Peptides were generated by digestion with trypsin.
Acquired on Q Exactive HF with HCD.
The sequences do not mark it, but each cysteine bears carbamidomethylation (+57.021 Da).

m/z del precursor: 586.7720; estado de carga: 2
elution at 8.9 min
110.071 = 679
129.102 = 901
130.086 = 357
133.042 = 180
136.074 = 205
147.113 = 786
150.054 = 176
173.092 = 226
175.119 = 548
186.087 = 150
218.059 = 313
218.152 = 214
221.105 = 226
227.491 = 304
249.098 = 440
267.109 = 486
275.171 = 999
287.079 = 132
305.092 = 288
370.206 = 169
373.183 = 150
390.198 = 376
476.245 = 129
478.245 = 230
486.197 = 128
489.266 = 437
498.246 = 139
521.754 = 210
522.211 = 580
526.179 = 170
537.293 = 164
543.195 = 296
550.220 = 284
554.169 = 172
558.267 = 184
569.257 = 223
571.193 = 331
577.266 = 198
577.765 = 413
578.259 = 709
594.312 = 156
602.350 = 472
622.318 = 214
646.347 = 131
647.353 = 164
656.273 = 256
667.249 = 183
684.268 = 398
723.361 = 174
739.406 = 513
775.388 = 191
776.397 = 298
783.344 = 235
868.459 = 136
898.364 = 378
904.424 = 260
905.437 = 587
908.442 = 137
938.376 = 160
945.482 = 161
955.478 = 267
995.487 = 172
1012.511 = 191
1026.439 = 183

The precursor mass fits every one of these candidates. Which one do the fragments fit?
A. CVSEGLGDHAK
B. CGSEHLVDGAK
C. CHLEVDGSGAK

Answer: B
b and y ions matched: 4 for A, 19 for B and 6 for C.

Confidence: 0.99
Fragment ions: 147.113 is y1, 218.152 is y2, 275.171 is y3, 390.198 is y4, 489.266 is y5, 602.350 is y6, 739.406 is y7, 370.206 is y7++, 868.459 is y8, 955.478 is y9, 478.245 is y9++, 1012.511 is y10, 218.059 is b2, 305.092 is b3, 571.193 is b5, 684.268 is b6, 783.344 is b7, 898.364 is b8, 1026.439 is b10, 129.102 is y1-H2O, 130.086 is y1-NH3, 995.487 is y10-NH3, 498.246 is y10-NH3++, 287.079 is b3-H2O, 133.042 is a1, 543.195 is a5, 577.765 is p-H2O++, 578.259 is p-NH3++, 249.098 is int. EH-H2O, 267.109 is int. EH, 110.071 is imm H